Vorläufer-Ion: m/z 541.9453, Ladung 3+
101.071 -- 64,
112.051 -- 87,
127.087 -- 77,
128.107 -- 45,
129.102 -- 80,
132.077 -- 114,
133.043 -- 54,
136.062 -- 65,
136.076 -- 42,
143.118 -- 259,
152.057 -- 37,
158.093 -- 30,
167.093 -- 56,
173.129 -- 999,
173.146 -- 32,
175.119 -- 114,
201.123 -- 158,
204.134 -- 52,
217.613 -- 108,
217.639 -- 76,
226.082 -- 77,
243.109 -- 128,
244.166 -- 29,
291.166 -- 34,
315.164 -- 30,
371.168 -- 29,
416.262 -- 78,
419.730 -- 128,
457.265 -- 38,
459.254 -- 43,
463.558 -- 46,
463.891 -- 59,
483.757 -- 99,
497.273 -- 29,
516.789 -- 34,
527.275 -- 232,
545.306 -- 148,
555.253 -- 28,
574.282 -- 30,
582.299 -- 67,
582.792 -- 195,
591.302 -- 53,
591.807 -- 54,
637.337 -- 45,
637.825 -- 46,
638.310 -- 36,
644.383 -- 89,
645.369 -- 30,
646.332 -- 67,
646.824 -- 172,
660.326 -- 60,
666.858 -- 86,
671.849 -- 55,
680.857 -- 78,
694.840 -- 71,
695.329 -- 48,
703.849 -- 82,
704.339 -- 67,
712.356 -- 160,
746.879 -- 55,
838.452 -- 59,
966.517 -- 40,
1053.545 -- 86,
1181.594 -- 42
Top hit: SINQQSGAH(+57.02)VELQR (75%); else something unlisted (25%)
Peak labels: [(173.129, "a2+"), (527.275, "y9++"), (582.792, "y10-NH3++"), (646.824, "y11-NH3++"), (712.356, "y12++"), (201.123, "b2+"), (545.306, "y4+"), (243.109, "internal-NQ"), (419.730, "y6++"), (175.119, "y1+"), (483.757, "y8++"), (1053.545, "y9+"), (703.849, "y12-NH3++"), (416.262, "y3+"), (646.332, "y11-H2O++"), (582.299, "y10-H2O++"), (101.071, "imm Q"), (838.452, "y6+"), (591.807, "y10++ isotope"), (591.302, "y10++"), (1181.594, "y10+"), (966.517, "y8+"), (315.164, "b3+"), (158.093, "y1-NH3+"), (371.168, "internal-NQQ")]

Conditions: Source species: Homo sapiens. Experimental condition: material: CD4+ T helper cells (TH0 culture); treatment: UV crosslinking; extract: oligo-dT RNA interactome capture eluate, RNase treated. Peptides were produced with trypsin as the protease. Spectra from Q Exactive HF, fragmentation method HCD.